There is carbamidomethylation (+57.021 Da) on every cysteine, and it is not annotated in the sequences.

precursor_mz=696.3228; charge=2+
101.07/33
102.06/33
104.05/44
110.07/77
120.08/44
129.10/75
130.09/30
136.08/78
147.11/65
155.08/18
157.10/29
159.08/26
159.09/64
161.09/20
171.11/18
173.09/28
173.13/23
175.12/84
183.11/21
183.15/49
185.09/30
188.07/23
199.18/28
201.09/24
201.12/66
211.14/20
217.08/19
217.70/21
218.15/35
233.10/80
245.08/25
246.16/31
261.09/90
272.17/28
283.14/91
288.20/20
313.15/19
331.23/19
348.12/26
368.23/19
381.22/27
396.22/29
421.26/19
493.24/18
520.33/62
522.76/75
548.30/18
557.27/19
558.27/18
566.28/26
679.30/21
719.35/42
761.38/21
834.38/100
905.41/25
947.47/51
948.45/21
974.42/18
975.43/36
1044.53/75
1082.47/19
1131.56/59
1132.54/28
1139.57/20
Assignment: MESPIDSADDLAK
Posterior probability: 0.99
Modifications: none | Chemical formula: C57H94N14O24S | Precursor mass error: +1.7 ppm | Matched intensity: 42% | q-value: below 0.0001 | Order taken from the database: M1-E2, S7-D10
Labelled peaks:
101.07/33 (unassigned)
102.06/33 (imm(E))
104.05/44 (imm(M))
110.07/77 (unassigned)
120.08/44 (unassigned)
129.10/75 (y1-H2O)
130.09/30 (y1-NH3)
136.08/78 (unassigned)
147.11/65 (y1)
155.08/18 (unassigned)
157.10/29 (unassigned)
159.08/26 (unassigned)
159.09/64 (unassigned)
161.09/20 (unassigned)
171.11/18 (unassigned)
173.09/28 (unassigned)
173.13/23 (unassigned)
175.12/84 (unassigned)
183.11/21 (unassigned)
183.15/49 (unassigned)
185.09/30 (unassigned)
188.07/23 (unassigned)
199.18/28 (unassigned)
201.09/24 (unassigned)
201.12/66 (y2-NH3)
211.14/20 (unassigned)
217.08/19 (unassigned)
217.70/21 (unassigned)
218.15/35 (y2)
233.10/80 (a2)
245.08/25 (unassigned)
246.16/31 (unassigned)
261.09/90 (b2)
272.17/28 (unassigned)
283.14/91 (unassigned)
288.20/20 (unassigned)
313.15/19 (unassigned)
331.23/19 (y3)
348.12/26 (b3)
368.23/19 (unassigned)
381.22/27 (unassigned)
396.22/29 (unassigned)
421.26/19 (unassigned)
493.24/18 (unassigned)
520.33/62 (unassigned)
522.76/75 (y10++)
548.30/18 (unassigned)
557.27/19 (y11-H2O++)
558.27/18 (unassigned)
566.28/26 (y11++)
679.30/21 (unassigned)
719.35/42 (y7)
761.38/21 (unassigned)
834.38/100 (y8)
905.41/25 (unassigned)
947.47/51 (y9)
948.45/21 (unassigned)
974.42/18 (unassigned)
975.43/36 (unassigned)
1044.53/75 (y10)
1082.47/19 (unassigned)
1131.56/59 (y11)
1132.54/28 (unassigned)
1139.57/20 (unassigned)

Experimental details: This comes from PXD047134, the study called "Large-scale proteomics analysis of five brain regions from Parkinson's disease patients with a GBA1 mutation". Taxonomy: Homo sapiens. Sample conditions: material: brain tissue; clinical group: idiopathic Parkinson's disease. Digestion: trypsin. Spectra were recorded on Q Exactive HF using HCD fragmentation.